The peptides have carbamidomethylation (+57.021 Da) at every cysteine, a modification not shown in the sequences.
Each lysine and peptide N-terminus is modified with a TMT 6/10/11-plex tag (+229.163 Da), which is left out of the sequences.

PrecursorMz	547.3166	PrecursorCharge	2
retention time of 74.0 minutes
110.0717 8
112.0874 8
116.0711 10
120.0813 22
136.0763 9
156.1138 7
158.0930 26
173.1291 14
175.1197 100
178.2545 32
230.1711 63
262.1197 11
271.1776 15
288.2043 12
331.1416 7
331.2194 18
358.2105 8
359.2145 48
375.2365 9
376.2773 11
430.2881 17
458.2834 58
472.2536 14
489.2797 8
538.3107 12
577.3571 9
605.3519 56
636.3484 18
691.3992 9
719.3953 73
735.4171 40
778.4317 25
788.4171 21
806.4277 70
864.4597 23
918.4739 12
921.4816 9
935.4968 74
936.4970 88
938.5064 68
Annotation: 175.12: y1 +R, 288.20: y2 +I, 375.24: y3 +S, 489.28: y4 +N, 636.35: y5 +F, 735.42: y6 +V, 359.21: b1 +E, 458.28: b2 +V, 605.35: b3 +F, 719.40: b4 +N, 806.43: b5 +S, 158.09: y1-NH3, 271.18: y2-NH3, 358.21: y3-NH3, 472.25: y4-NH3, 788.42: b5-H2O, 331.22: a1, 430.29: a2, 577.36: a3, 691.40: a4, 778.43: a5, 538.31: precursor-H2O^2, 262.12: int FN, 112.09: imm(R-NH3), 120.08: imm(F), 230.17: whole tag
Rank 1: EVFNSIR
Probability correct: 0.99
Mods: only the fixed ones
Chemical formula: C46[13C]4H81N12[15N]O14
Mass error: +5.1 ppm
Bond coverage: 6 of 6
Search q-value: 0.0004
Protein's organism: Desulfitobacterium hafniense
Observed mass: 1092.619 Da
Order not shown by the fragments: none

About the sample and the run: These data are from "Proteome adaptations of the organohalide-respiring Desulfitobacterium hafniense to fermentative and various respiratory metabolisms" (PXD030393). Source species: Desulfitobacterium hafniense DCB-2. The proteins had been digested by trypsin. Instrument: Orbitrap Fusion Lumos (fragmentation by HCD).